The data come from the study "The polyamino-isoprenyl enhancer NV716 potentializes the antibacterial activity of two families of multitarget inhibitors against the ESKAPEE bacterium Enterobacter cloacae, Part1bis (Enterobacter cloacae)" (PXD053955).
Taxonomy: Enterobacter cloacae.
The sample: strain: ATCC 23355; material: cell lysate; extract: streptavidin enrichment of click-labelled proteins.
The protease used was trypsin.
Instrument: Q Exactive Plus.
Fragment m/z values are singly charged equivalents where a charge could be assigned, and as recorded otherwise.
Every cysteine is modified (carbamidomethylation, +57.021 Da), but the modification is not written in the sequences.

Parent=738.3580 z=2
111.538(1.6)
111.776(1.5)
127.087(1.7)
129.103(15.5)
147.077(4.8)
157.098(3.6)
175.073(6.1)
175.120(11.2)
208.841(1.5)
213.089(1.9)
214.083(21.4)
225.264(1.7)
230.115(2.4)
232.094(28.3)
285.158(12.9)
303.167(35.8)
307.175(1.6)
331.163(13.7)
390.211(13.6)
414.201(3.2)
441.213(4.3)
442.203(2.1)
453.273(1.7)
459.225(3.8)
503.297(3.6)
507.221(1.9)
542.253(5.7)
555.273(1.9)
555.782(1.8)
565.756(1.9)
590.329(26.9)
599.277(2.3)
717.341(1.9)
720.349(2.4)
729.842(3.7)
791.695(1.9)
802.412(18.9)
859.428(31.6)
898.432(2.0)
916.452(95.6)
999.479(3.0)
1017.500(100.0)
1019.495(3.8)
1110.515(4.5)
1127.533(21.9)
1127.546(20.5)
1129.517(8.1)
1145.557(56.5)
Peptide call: SSGVQTGGPDSLSQR (almost certain)
Monoisotopic mass: 1474.7012 Da
Mass error: +0.2 ppm
Explained intensity: 87%
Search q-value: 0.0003
Measured neutral mass: 1474.701 Da
Residues whose order the peaks leave open: P9-D10, S13-Q14
Assignments:
| m/z | ion |
|---|---|
| 175.120 | y1+ |
| 390.211 | y3+ |
| 503.297 | y4+ |
| 590.329 | y5+ |
| 802.412 | y7+ |
| 859.428 | y8+ |
| 916.452 | y9+ |
| 1017.500 | y10+ |
| 1145.557 | y11+ |
| 175.073 | b2+ |
| 232.094 | b3+ |
| 331.163 | b4+ |
| 459.225 | b5+ |
| 1127.546 | y11-H2O+ |
| 214.083 | b3-H2O+ |
| 441.213 | b5-H2O+ |
| 599.277 | b7-H2O+ |
| 147.077 | a2+ |
| 303.167 | a4+ |
| 729.842 | p-NH3++ |
| 129.103 | GV-CO internal |
| 157.098 | GV internal |
| 213.089 | PD internal |
| 230.115 | QT internal |
| 285.158 | GVQ internal |